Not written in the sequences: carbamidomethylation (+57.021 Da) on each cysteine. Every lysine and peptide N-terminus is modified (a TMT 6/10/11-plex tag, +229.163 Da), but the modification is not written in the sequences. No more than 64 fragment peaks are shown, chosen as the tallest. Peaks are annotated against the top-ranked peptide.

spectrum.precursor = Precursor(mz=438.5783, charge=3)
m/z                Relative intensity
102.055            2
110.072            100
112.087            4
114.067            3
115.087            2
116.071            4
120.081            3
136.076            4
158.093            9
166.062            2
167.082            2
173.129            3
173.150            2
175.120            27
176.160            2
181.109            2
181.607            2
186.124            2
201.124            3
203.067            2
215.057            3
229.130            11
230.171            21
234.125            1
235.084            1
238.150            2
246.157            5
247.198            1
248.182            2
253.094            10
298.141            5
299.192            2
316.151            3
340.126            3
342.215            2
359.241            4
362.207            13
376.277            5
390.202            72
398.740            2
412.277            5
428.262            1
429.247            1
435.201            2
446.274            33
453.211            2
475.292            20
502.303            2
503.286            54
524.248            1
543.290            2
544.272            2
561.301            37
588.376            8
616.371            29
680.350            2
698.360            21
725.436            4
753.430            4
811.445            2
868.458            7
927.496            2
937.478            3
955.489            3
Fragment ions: 175.12 -> y1+ +R, 246.16 -> y2+ +A, 359.24 -> y3+ +I, 446.27 -> y4+ +S, 561.30 -> y5+ +D, 698.36 -> y6+ +H, 811.45 -> y7+ +L, 390.20 -> b1+ +C, 503.29 -> b2+ +L, 616.37 -> b3+ +L, 753.43 -> b4+ +H, 868.46 -> b5+ +D, 955.49 -> b6+ +S, 158.09 -> y1-NH3+, 229.13 -> y2-NH3+, 342.22 -> y3-NH3+, 428.26 -> y4-H2O+, 429.25 -> y4-NH3+, 543.29 -> y5-H2O+, 544.27 -> y5-NH3+, 680.35 -> y6-H2O+, 937.48 -> b6-H2O+, 362.21 -> a1+, 475.29 -> a2+, 588.38 -> a3+, 725.44 -> a4+, 927.50 -> a6+, 173.13 -> internal SI-CO, 201.12 -> internal SI, 203.07 -> internal DS, 253.09 -> internal HD, 298.14 -> internal DSI-H2O, 316.15 -> internal DSI, 340.13 -> internal HDS, 453.21 -> internal LHDS, 110.07 -> imm(H), 112.09 -> imm(R-NH3), 230.17 -> whole tag
Proposed sequence: CLLHDSIAR (very high, 99%)
Modified residues: only the fixed ones
Chemical formula: C53[13C]4H97N16[15N]O16S
Monoisotopic mass: 1312.7124 Da
Share of listed intensity explained: 90%
Cleavages seen: 8 of 8
Protein: General transcription factor 3C polypeptide 4 (GTF3C4, Q9UKN8)
Neutral mass: 1312.713 Da
Residues whose order the peaks leave open: none

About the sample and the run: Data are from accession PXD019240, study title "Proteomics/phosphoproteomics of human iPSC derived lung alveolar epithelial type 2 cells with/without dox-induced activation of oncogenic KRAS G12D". The material is from Homo sapiens. The sample: strain: iPSC line with NKX2-1 GFP and SFTPC tdTomato reporters; material: iPSC-derived alveolar epithelial type 2 cells; genotype: doxycycline-inducible KRAS G12D in AAVS1; extract: whole proteome; tmt mix: doxycycline vs vehicle. Proteolytic enzyme: trypsin. Instrument used: Q Exactive HF-X. Multiply charged fragments may be listed at their singly charged m/z, since the data were charge-deconvoluted.